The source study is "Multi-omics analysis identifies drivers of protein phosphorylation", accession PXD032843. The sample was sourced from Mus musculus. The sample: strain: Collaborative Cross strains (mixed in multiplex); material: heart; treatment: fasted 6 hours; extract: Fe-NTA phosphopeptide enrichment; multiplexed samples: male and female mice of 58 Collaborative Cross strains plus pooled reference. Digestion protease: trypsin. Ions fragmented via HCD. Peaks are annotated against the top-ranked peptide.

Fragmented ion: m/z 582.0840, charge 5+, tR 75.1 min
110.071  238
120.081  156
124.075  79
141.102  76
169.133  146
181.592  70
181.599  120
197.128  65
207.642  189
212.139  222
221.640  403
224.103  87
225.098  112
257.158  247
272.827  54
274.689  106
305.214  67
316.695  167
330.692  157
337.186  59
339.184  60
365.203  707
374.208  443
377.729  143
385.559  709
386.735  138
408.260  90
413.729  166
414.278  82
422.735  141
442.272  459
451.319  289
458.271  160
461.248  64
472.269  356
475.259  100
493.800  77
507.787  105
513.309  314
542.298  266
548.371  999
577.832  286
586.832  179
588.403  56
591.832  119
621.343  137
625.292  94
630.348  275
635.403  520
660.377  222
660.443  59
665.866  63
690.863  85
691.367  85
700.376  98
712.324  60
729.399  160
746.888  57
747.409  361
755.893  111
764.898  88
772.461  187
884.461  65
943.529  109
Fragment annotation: y1 (451.319) | y2 (548.371) | y2++ (274.689) | y3 (635.403) | y4 (772.461) | y4++ (386.735) | y6++ (493.800) | y8++ (586.832) | y9++ (630.348) | y10++ (665.866) | b1 (442.272) | b1++ (221.640) | b2 (513.309) | b2++ (257.158) | b3 (660.377) | b3++ (330.692) | b4 (747.409) | b4++ (374.208) | b5++ (422.735) | b6 (943.529) | b6++ (472.269) | b7++ (507.787) | y4-H2O++ (377.729) | y8-H2O++ (577.832) | y9-H2O++ (621.343) | y11-H3PO4++ (700.376) | y12-H3PO4++ (764.898) | b4-H2O (729.399) | b4-H2O++ (365.203) | b5-H2O++ (413.729) | b8-H3PO4++ (542.298) | b9-H3PO4++ (591.832) | a1 (414.278) | int. PV-CO (169.133) | int. PV (197.128) | int. HS (225.098) | immonium H (110.071) | immonium F (120.081) | intact tag (305.214)
Peptide call: [+304.2071]-HAFSPVAS[+79.9663]VES[+79.9663]ASGETLHSPK[+304.2071] (strong) or [+304.2071]-HAFSPVAS[+79.9663]VESAS[+79.9663]GETLHSPK[+304.2071] (very weak)
The site of the modification is ambiguous.
Molecular formula: C109[13C]14H196N28[15N]4O44P2
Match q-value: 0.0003
Protein match: Alpha-2-HS-glycoprotein (Ahsg, P29699)
Organism: Mus musculus
Neutral mass: 2905.384 Da
Order taken from the database: S8-S11, G14-E15, T16-L17